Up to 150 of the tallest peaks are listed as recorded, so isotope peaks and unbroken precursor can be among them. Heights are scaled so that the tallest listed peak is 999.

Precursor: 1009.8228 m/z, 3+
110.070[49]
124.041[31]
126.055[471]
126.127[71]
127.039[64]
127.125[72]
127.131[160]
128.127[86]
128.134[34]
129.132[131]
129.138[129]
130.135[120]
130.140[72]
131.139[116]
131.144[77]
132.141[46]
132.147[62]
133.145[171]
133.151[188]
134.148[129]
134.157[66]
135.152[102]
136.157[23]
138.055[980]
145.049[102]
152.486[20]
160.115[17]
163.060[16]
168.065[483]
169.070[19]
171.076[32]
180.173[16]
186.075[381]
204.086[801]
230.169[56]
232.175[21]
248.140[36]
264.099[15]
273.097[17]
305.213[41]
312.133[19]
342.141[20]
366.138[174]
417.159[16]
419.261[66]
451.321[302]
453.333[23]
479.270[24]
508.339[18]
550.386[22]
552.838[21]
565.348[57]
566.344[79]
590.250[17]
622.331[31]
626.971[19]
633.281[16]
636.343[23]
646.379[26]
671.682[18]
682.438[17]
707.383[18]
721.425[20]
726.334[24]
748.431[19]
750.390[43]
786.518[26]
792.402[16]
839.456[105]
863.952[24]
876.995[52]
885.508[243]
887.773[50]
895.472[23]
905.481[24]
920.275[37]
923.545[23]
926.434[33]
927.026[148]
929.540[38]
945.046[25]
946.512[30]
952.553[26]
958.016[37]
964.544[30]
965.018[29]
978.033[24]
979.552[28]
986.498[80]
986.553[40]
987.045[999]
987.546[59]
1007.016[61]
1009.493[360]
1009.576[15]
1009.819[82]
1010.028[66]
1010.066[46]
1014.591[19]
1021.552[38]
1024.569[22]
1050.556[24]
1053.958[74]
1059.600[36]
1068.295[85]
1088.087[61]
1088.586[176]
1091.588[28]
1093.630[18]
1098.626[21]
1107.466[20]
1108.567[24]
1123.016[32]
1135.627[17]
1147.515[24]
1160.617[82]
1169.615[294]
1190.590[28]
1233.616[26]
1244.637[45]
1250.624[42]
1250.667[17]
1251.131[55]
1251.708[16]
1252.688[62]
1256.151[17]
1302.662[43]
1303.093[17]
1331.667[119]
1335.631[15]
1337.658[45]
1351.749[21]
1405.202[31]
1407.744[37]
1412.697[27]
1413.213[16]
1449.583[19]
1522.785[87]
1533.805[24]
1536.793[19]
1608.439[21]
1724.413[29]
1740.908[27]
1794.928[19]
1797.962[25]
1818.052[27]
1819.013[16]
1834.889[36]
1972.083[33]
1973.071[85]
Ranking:
- [TMTpro]-N[Glycan:HexNAc3Hex4]VTAQIC[Carbamidomethyl]IDK[TMTpro] (0.90)
PTMs: a TMTpro tag on the N-terminus, an N-glycan of composition HexNAc3Hex4 on N1, carbamidomethylation on C7 and a TMTpro tag on K10
Intensity explained: 65%
Bond coverage: 7 of 9
Species: Homo sapiens
Neutral mass: 3026.447 Da
Residues whose order the peaks leave open: T3-Q5
Matched peaks: {"126.127": "reporter ion", "127.125": "reporter ion", "127.131": "reporter ion", "128.127": "reporter ion", "128.134": "reporter ion", "129.132": "reporter ion", "129.138": "reporter ion", "130.135": "reporter ion", "130.140": "reporter ion", "131.139": "reporter ion", "131.144": "reporter ion", "132.141": "reporter ion", "132.147": "reporter ion", "133.145": "reporter ion", "133.151": "reporter ion", "134.148": "reporter ion", "134.157": "reporter ion", "135.152": "reporter ion", "136.157": "reporter ion 13C", "138.055": "HexNAc fragment", "168.065": "HexNAc-2H2O", "169.070": "HexNAc-2H2O 13C", "186.075": "HexNAc-H2O", "204.086": "HexNAc", "305.213": "tag ion", "366.138": "HexHexNAc", "419.261": "b1", "451.321": "y1", "566.344": "y2", "839.456": "y4", "885.508": "Y0²⁺", "952.553": "y5", "987.045": "Y1²⁺", "987.546": "Y1²⁺ 13C", "1009.819": "p³⁺", "1088.586": "Y2²⁺", "1091.588": "b7", "1169.615": "Y3²⁺", "1250.624": "Y4²⁺", "1251.131": "Y4²⁺ 13C", "1252.688": "y8", "1302.662": "b9-NH3", "1331.667": "Y5²⁺", "1351.749": "y9", "1973.071": "Y1"}

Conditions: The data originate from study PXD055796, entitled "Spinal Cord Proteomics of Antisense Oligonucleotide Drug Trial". The sample derives from Homo sapiens. Sample details: run type: fraction series; material: spinal cord tissue; extract: high-pH reversed-phase peptide fraction; fraction: 87. Peptides were produced with trypsin as the protease. The peptide ions were fragmented by HCD; the mass spectrometer was Orbitrap Astral.